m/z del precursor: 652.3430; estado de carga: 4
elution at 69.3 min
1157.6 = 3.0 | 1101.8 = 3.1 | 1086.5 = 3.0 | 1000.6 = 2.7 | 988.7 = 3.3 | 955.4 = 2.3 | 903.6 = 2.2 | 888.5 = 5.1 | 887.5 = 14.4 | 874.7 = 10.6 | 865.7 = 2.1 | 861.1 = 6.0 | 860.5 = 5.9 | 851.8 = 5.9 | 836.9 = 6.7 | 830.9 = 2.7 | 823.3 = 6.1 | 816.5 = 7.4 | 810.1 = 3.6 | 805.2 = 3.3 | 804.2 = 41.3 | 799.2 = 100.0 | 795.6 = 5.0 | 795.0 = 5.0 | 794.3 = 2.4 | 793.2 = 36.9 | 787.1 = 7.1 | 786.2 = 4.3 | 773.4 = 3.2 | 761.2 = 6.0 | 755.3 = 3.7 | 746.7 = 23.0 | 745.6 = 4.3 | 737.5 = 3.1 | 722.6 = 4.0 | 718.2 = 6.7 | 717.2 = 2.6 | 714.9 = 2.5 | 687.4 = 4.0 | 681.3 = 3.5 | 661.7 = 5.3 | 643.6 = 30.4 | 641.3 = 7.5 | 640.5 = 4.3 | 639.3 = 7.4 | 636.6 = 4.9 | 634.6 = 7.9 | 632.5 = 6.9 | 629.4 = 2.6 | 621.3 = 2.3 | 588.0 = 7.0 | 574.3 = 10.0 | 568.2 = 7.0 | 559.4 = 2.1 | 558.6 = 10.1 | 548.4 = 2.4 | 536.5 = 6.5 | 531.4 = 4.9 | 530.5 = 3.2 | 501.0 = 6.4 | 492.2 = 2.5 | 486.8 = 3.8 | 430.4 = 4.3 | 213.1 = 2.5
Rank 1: VLNDKFGILDGLM(+15.99)TTVHSTTATQK
Certainty: 0.99
Close rivals: nothing close
PTMs: oxidation on M13
Chemical formula: C113H188N30O38S
Theoretical neutral mass: 2605.3422 Da
Precursor error: +0.3 ppm
Cleavages seen: 6 of 23
Source protein: Glyceraldehyde-3-phosphate dehydrogenase (gapA, A0A0N7IAN3)
Taxon: Bacteroides thetaiotaomicron
Labelled peaks:
y5 548.4
y14^2 746.7
y15^2 804.2
y16^2 860.5
y16^3 574.3
y22^3 799.2
b2 213.1
b8 887.5
b9 1000.6
b10^2 558.6
b12^2 643.6
b8 13C 888.5

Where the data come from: The sample is from Bacteroides thetaiotaomicron. The peptides come from proteins digested with trypsin. The mass spectrometer used was LTQ Orbitrap Classic, with CID as the fragmentation method. Low-resolution MS/MS; allow 0.5 m/z on fragment masses.